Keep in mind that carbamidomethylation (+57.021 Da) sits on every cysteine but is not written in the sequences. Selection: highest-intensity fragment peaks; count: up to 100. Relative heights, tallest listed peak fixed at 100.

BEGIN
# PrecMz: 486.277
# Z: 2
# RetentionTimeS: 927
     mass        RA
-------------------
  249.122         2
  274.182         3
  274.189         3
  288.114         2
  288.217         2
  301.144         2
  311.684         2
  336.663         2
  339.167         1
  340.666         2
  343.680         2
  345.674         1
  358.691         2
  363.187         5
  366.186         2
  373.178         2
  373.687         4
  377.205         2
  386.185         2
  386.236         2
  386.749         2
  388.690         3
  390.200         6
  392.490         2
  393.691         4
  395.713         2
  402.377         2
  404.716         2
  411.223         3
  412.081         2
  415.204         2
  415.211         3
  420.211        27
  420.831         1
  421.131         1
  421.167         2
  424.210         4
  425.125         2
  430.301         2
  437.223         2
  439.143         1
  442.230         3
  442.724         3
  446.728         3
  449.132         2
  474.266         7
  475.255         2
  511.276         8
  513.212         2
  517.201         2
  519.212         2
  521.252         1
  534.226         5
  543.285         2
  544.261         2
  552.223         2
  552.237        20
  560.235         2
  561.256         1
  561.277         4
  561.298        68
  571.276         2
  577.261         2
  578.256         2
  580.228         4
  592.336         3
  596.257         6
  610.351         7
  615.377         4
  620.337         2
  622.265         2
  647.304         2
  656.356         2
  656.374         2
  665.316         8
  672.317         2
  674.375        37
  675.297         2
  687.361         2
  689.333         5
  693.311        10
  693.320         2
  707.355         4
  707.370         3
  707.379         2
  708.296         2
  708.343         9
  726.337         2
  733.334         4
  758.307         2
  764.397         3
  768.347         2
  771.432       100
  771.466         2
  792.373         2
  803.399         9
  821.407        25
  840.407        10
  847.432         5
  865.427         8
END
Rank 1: SIPLSAEVR
Match confidence: 0.98
Close rivals: none
Molecular formula: C42H74N12O14; Monoisotopic mass: 970.5447 Da; Explained intensity: 40%; Precursor neutral mass: 970.539 Da; Order not fixed by the main ion series: S1-I2, A6-E7, V8-R9
Explained peaks: y2 = 274.189, y4 = 474.266, y5 = 561.298, y6 = 674.375, y7 = 771.432, y5-H2O = 543.285, y6-H2O = 656.374

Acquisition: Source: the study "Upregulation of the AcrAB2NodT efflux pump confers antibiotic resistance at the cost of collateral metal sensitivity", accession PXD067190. Sampled organism(s): Caulobacter vibrioides. The protein sample was treated with trypsin for digestion. Spectra were acquired on timsTOF Pro.